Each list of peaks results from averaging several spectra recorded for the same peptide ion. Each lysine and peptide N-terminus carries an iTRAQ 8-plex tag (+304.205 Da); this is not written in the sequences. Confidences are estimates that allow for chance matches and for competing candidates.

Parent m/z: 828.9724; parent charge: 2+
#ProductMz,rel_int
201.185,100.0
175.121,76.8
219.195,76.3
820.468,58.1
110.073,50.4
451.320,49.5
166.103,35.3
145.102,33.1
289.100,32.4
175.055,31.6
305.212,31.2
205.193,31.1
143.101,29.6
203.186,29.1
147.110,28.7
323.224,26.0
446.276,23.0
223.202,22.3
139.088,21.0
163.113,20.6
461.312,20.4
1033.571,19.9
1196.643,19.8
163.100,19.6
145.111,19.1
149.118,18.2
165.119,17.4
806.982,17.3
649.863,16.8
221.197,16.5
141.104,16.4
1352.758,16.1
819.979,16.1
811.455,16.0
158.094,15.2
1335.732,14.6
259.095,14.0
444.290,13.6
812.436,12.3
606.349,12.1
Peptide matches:
1. RYPFLTESLAR (prob. 99%)
PTMs: only the fixed ones; Taxon: Escherichia coli; Residues whose order the peaks leave open: P3-E7, L9-A10
Annotated peaks: y1-NH3 158.094, y1 175.121, tag ion 305.212, y4 446.276, b1 461.312, b7++ 606.349, b8++ 649.863, precursor-H2O++ 819.979, precursor-NH3++ 820.468, y9 1033.571, y10 1196.643

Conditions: The sample originates from Escherichia coli. Spectra were acquired by HCD fragmentation.